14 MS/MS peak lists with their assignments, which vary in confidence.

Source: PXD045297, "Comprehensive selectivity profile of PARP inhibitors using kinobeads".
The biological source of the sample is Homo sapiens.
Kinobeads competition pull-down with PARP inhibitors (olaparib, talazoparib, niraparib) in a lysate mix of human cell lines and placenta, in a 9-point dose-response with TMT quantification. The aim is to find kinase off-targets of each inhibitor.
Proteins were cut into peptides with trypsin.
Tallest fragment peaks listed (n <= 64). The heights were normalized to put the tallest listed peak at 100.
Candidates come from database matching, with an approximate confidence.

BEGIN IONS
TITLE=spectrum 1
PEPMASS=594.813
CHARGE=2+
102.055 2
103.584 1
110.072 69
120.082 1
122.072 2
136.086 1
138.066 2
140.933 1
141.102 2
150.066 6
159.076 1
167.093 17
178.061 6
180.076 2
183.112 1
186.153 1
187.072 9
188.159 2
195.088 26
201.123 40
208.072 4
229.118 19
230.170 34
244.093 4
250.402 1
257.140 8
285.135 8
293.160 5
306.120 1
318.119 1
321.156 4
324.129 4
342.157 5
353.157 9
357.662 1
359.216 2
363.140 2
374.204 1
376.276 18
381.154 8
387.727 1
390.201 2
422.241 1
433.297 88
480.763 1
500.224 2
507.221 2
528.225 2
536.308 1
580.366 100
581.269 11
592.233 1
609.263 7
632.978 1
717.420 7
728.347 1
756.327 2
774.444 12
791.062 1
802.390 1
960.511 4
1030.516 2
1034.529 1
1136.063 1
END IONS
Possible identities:
#1 DLGEGHFGK[TMT6plex] [98%]
Modified residues: a TMT 6/10/11-plex tag on K9; Theoretical neutral mass: 1187.6138 Da; Intensity explained: 87%; Observed mass: 1187.611 Da
Identified fragments: 102.055: imm. E | 110.072: imm. H | 120.082: imm. F | 159.076: internal GE-CO | 167.093: internal GH-CO | 187.072: internal GE | 195.088: internal GH | 201.123: a2 | 229.118: b2 | 230.170: intact tag | 244.093: internal GEG | 257.140: internal HF-CO | 285.135: internal HF | 306.120: internal EGH-H2O | 324.129: internal EGH | 342.157: internal GHF | 359.216: y4(2+) | 376.276: y1 | 381.154: internal GEGH | 387.727: y5(2+) | 433.297: y2 | 480.763: y7(2+) | 580.366: y3 | 581.269: a6 | 609.263: b6 | 717.420: y4 | 756.327: b7 | 774.444: y5 | 960.511: y7

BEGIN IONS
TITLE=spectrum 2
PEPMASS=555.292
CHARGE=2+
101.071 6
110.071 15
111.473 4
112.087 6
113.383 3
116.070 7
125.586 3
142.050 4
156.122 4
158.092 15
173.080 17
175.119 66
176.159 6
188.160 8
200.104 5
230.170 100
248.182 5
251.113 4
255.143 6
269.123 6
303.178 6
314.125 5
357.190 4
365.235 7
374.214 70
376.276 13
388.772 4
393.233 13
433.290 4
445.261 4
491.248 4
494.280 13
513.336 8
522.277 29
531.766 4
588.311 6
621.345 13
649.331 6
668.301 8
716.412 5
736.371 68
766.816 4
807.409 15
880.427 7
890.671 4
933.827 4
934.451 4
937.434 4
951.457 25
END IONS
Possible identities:
#1 [TMT6plex]-YEVDAQR [99%]
Modified residues: a TMT 6/10/11-plex tag on the N-terminus; Theoretical neutral mass: 1108.5716 Da; Intensity explained: 68%; Observed mass: 1108.569 Da
Identified fragments: 101.071: imm. Q | 112.087: imm. R-NH3 | 158.092: y1-NH3 | 175.119: y1 | 200.104: internal AQ | 230.170: intact tag | 303.178: y2 | 357.190: y3-NH3 | 365.235: a1 | 374.214: y3 | 393.233: b1 | 494.280: a2 | 522.277: b2 | 588.311: y5 | 621.345: b3 | 736.371: b4 | 807.409: b5

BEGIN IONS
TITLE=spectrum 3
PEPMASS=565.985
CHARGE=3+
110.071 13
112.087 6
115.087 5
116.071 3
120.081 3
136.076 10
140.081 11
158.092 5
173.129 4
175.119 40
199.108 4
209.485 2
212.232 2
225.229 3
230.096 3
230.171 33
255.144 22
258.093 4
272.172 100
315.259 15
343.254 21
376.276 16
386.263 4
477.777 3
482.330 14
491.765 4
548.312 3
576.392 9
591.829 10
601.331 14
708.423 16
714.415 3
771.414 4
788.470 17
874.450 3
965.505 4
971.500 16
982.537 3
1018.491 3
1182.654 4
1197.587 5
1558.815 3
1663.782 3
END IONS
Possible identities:
#1 [TMT6plex]-LRPEPC[Carbamidomethyl]ISLEPR [99%]
Modified residues: a TMT 6/10/11-plex tag on the N-terminus and carbamidomethylation on C6; Theoretical neutral mass: 1694.9341 Da; Intensity explained: 73%; Observed mass: 1694.933 Da
Identified fragments: 112.087: imm. R-NH3 | 158.092: y1-NH3 | 175.119: y1 | 230.096: internal PC[Carbamidomethyl]-CO | 230.171: intact tag | 255.144: y2-NH3 | 258.093: internal PC[Carbamidomethyl] | 272.172: y2 | 315.259: a1 | 343.254: b1 | 482.330: b2-NH3 | 548.312: b7(2+) | 591.829: b8(2+) | 601.331: y5 | 708.423: b4-NH3 | 714.415: y6 | 874.450: y7 | 965.505: b6-NH3 | 971.500: y8 | 982.537: b6 | 1182.654: b8 | 1197.587: y10

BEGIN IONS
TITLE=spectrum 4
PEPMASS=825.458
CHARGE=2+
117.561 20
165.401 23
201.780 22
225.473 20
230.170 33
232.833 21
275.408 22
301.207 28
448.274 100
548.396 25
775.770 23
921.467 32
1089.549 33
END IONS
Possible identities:
#1 [TMT6plex]-AFLPAC[Carbamidomethyl]NSPSK[TMT6plex] [80%]
#2 anything else [20%]
Observed mass: 1648.901 Da
Identified fragments: 230.170: intact tag | 301.207: b1 | 448.274: b2 | 921.467: y6 | 1089.549: y8

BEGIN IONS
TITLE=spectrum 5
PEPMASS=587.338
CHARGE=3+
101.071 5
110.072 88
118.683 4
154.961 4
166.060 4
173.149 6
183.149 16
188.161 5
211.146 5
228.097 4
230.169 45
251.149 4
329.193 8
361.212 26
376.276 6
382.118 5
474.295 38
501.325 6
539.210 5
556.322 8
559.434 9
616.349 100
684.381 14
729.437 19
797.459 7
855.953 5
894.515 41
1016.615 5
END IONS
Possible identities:
#1 [TMT6plex]-SIADIHPIQVQPGR [99%]
Modified residues: a TMT 6/10/11-plex tag on the N-terminus; Theoretical neutral mass: 1758.9944 Da; Intensity explained: 74%; Observed mass: 1758.992 Da
Identified fragments: 101.071: imm. Q | 110.072: imm. H | 183.149: internal PI-CO | 211.146: internal PI | 230.169: intact tag | 251.149: internal IH | 329.193: y3 | 501.325: b3 | 556.322: y5 | 616.349: b4 | 684.381: y6 | 729.437: b5 | 797.459: y7 | 894.515: y8

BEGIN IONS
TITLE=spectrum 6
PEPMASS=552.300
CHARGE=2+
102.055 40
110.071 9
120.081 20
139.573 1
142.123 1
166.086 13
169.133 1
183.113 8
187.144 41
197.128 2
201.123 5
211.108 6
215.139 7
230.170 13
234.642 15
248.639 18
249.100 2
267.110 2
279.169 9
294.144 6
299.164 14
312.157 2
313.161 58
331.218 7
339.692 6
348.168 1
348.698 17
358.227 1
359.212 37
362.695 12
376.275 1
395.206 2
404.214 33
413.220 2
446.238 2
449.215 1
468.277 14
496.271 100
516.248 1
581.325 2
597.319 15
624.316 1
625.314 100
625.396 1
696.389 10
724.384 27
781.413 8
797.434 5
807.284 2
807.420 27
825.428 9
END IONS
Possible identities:
#1 [TMT6plex]-EHEVTIF [98%]
Modified residues: a TMT 6/10/11-plex tag on the N-terminus; Theoretical neutral mass: 1102.5862 Da; Intensity explained: 77%; Observed mass: 1102.585 Da
Identified fragments: 102.055: imm. E | 110.071: imm. H | 120.081: imm. F | 166.086: y1 | 183.113: internal VT-H2O | 187.144: internal TI-CO | 197.128: internal TI-H2O | 201.123: internal VT | 215.139: internal TI | 230.170: intact tag | 249.100: internal HE-H2O | 267.110: internal HE | 279.169: y2 | 331.218: a1 | 359.212: b1 | 362.695: b4(2+) | 404.214: b5-H2O(2+) | 413.220: b5(2+) | 468.277: a2 | 496.271: b2 | 597.319: a3 | 625.314: b3 | 696.389: a4 | 724.384: b4 | 797.434: a5 | 807.420: b5-H2O | 825.428: b5

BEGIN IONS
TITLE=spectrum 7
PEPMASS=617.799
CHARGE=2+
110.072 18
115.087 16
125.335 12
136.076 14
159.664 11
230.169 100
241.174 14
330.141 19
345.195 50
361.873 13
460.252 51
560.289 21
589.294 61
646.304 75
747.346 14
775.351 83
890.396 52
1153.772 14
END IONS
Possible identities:
#1 [TMT6plex]-DWDEIRGD [70%]
#2 anything else [30%]
Observed mass: 1233.583 Da
Identified fragments: 230.169: intact tag | 330.141: y3-NH3 | 345.195: b1 | 460.252: y4 | 589.294: y5 | 646.304: b3 | 775.351: b4 | 890.396: y7

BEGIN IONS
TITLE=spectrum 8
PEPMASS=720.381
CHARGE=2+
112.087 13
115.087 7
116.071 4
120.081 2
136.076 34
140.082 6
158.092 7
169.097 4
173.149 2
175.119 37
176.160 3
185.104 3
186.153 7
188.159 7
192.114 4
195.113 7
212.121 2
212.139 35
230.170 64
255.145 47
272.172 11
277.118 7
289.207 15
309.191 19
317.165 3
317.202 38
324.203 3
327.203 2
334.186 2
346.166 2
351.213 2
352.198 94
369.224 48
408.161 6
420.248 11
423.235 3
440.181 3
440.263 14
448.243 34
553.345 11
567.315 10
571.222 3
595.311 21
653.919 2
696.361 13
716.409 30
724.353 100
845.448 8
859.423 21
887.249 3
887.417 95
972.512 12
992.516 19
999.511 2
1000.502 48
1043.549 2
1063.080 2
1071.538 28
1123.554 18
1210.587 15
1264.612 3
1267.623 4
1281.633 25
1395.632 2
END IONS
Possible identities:
#1 [TMT6plex]-SMFEYLAPPR [99%]
Modified residues: a TMT 6/10/11-plex tag on the N-terminus; Theoretical neutral mass: 1438.7482 Da; Intensity explained: 85%; Observed mass: 1438.747 Da
Identified fragments: 112.087: imm. R-NH3 | 120.081: imm. F | 136.076: imm. Y | 158.092: y1-NH3 | 169.097: internal AP | 175.119: y1 | 195.113: internal PP | 230.170: intact tag | 255.145: y2-NH3 | 272.172: y2 | 277.118: internal FE | 289.207: a1 | 317.202: b1 | 351.213: y3-H2O | 352.198: y3-NH3 | 369.224: y3 | 408.161: internal MFE | 420.248: a2 | 440.181: internal FEY | 440.263: y4 | 448.243: b2 | 553.345: y5 | 567.315: a3 | 571.222: internal MFEY | 595.311: b3 | 696.361: a4 | 716.409: y6 | 724.353: b4 | 845.448: y7 | 859.423: a5 | 887.417: b5 | 972.512: a6 | 992.516: y8 | 1000.502: b6 | 1043.549: a7 | 1071.538: b7 | 1123.554: y9

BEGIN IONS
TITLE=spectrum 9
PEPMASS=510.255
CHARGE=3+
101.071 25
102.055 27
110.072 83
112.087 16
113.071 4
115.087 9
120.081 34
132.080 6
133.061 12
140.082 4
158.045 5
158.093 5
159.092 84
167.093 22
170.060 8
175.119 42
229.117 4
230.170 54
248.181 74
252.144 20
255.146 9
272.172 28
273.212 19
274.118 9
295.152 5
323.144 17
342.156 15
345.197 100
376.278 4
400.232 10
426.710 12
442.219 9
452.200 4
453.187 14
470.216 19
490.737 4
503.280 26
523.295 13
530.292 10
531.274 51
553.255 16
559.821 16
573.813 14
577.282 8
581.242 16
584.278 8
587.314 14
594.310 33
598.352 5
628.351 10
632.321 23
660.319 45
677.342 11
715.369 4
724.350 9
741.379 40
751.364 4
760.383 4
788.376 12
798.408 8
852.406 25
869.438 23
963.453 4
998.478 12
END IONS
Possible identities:
#1 [TMT6plex]-DWEQFH[Carbamidomethyl]QPR [90%]
Modified residues: a TMT 6/10/11-plex tag on the N-terminus and carbamidomethylation on H6; Theoretical neutral mass: 1527.7422 Da; Intensity explained: 70%; Observed mass: 1527.743 Da
Identified fragments: 101.071: imm. Q | 102.055: imm. E | 110.072: imm. H | 112.087: imm. R-NH3 | 120.081: imm. F | 158.093: y1-NH3 | 159.092: imm. W | 175.119: y1 | 230.170: intact tag | 255.146: y2-NH3 | 272.172: y2 | 295.152: internal H[Carbamidomethyl]Q-CO | 323.144: internal H[Carbamidomethyl]Q | 342.156: internal FH[Carbamidomethyl] | 345.197: b1 | 400.232: y3 | 426.710: y6-NH3(2+) | 470.216: internal QFH[Carbamidomethyl] | 490.737: y7-H2O(2+) | 503.280: a2 | 531.274: b2 | 577.282: y4-NH3 | 594.310: y4 | 632.321: a3 | 660.319: b3 | 724.350: y5-NH3 | 741.379: y5 | 760.383: a4 | 788.376: b4 | 852.406: y6-NH3 | 869.438: y6 | 998.478: y7

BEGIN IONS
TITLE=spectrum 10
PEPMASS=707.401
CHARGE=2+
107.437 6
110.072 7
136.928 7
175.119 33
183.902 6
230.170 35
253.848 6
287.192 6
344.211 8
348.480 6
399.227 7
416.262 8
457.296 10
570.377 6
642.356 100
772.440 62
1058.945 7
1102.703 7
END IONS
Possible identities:
#1 [TMT6plex]-GGLLSDPELQR [99%]
Modified residues: a TMT 6/10/11-plex tag on the N-terminus; Theoretical neutral mass: 1412.7826 Da; Intensity explained: 82%; Observed mass: 1412.787 Da
Identified fragments: 175.119: y1 | 230.170: intact tag | 287.192: b1 | 344.211: b2 | 416.262: y3 | 457.296: b3 | 570.377: b4 | 642.356: y5 | 772.440: b6

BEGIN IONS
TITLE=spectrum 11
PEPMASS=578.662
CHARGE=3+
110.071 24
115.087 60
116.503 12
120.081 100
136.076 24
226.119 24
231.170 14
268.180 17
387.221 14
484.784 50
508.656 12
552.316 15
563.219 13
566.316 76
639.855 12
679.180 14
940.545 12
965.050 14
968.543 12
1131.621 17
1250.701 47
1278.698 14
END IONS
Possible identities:
#1 [TMT6plex]-FRHNIAYFPQIV [65%]
#2 anything else [35%]
Observed mass: 1732.964 Da
Identified fragments: 110.071: imm. H | 120.081: imm. F | 136.076: imm. Y | 226.119: internal PQ | 231.170: y2 | 484.784: b6(2+) | 566.316: b7(2+) | 639.855: b8(2+) | 1131.621: b7 | 1250.701: a8 | 1278.698: b8

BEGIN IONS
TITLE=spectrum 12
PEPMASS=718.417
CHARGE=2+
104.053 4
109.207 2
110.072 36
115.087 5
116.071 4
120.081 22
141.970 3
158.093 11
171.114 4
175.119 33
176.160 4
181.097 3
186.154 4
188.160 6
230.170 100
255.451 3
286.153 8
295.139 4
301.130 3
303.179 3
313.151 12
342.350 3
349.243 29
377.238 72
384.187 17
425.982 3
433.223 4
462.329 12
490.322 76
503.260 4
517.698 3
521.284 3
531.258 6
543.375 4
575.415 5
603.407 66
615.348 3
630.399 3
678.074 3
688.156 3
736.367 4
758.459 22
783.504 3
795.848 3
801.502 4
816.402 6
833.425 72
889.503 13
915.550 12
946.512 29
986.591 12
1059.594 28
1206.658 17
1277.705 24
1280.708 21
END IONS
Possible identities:
#1 [TMT6plex]-FLLPTNAFGAR [99%]
Modified residues: a TMT 6/10/11-plex tag on the N-terminus; Theoretical neutral mass: 1434.8186 Da; Intensity explained: 75%; Observed mass: 1434.819 Da
Identified fragments: 120.081: imm. F | 158.093: y1-NH3 | 175.119: y1 | 230.170: intact tag | 286.153: y3-NH3 | 295.139: internal PTN-H2O | 303.179: y3 | 313.151: internal PTN | 349.243: a1 | 377.238: b1 | 384.187: internal PTNA | 433.223: y4-NH3 | 462.329: a2 | 490.322: b2 | 521.284: y5 | 531.258: internal PTNAF | 575.415: a3 | 603.407: b3 | 736.367: y7 | 801.502: b5 | 816.402: y8-NH3 | 833.425: y8 | 915.550: b6 | 946.512: y9 | 986.591: b7 | 1059.594: y10

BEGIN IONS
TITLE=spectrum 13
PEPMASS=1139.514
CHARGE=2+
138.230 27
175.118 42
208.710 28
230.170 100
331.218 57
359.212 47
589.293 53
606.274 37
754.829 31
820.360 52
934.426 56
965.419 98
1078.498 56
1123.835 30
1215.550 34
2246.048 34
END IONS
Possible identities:
#1 [TMT6plex]-ESC[Carbamidomethyl]GSSQLHENSGSPETSR [90%]
Modified residues: a TMT 6/10/11-plex tag on the N-terminus and carbamidomethylation on C3; Theoretical neutral mass: 2277.0131 Da; Intensity explained: 74%; Observed mass: 2277.013 Da
Identified fragments: 175.118: y1 | 230.170: intact tag | 331.218: a1 | 359.212: b1 | 589.293: y5 | 606.274: b3 | 934.426: y9 | 965.419: b7 | 1078.498: b8 | 1215.550: b9

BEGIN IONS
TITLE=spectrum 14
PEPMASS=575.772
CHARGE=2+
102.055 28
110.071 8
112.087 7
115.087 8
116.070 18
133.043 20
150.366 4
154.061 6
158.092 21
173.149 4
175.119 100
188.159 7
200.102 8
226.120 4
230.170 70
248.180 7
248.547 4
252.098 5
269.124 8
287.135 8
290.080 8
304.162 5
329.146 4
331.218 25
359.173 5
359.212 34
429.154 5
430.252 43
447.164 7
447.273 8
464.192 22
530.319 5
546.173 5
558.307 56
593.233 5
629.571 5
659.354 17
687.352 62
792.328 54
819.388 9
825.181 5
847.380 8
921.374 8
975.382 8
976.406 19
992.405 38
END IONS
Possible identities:
#1 [TMT6plex]-EAQEC[Carbamidomethyl]ER [99%]
Modified residues: a TMT 6/10/11-plex tag on the N-terminus and carbamidomethylation on C5; Theoretical neutral mass: 1149.5287 Da; Intensity explained: 77%; Observed mass: 1149.529 Da
Identified fragments: 102.055: imm. E | 112.087: imm. R-NH3 | 133.043: imm. C(cam) | 158.092: y1-NH3 | 175.119: y1 | 200.102: internal AQ | 230.170: intact tag | 287.135: y2-NH3 | 290.080: internal EC[Carbamidomethyl] | 304.162: y2 | 329.146: internal AQE | 331.218: a1 | 359.212: b1 | 430.252: b2 | 447.164: y3-NH3 | 464.192: y3 | 530.319: a3 | 558.307: b3 | 593.233: y4 | 659.354: a4 | 687.352: b4 | 792.328: y6 | 819.388: a5 | 847.380: b5